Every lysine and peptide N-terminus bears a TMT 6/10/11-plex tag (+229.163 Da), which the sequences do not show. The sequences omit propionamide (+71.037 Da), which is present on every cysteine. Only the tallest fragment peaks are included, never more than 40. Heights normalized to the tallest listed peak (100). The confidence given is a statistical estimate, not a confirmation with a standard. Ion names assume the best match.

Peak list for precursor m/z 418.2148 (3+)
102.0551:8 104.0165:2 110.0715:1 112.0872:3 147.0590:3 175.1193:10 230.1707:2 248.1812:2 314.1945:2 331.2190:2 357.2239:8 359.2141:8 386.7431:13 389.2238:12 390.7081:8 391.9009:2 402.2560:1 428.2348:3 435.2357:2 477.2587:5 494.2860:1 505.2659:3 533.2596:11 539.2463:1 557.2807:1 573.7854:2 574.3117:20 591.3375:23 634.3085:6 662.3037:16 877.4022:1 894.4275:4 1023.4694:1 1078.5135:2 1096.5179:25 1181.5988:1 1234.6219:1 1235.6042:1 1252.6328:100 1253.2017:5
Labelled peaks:
175.12 y1+ +R
331.22 y2+ +R
494.29 y3+ +Y
591.34 y4+ +P
894.43 y6+ +CE
359.21 b1+ +E
533.26 b2+ +C
662.30 b3+ +E
1078.51 b6+ +PYR
314.19 y2-NH3+
477.26 y3-NH3+
574.31 y4-NH3+
877.40 y6-NH3+
505.27 a2+
634.31 a3+
1252.63 precursor+
102.06 E immonium
112.09 R-NH3 immonium
230.17 intact tag
Ranked matches:
1) ECEPYRR (confidence 0.99)
Mods: only the fixed ones
Elemental formula: C50[13C]4H86N15[15N]O16S
Precursor error: -0.6 ppm
Explained intensity: 70%
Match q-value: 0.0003
From protein: Cell cycle control protein 50A (Tmem30a, Q8VEK0)
Protein positions: 156-162
Protein's organism: Mus musculus
Stretches of unproven order: none

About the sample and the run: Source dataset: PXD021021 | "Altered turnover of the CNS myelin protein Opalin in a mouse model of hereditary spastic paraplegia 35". Organism: Mus musculus. The peptides come from proteins digested with trypsin. Run on LTQ Orbitrap Velos. Processing: isotope clusters collapsed and converted to charge 1; other peaks left as measured.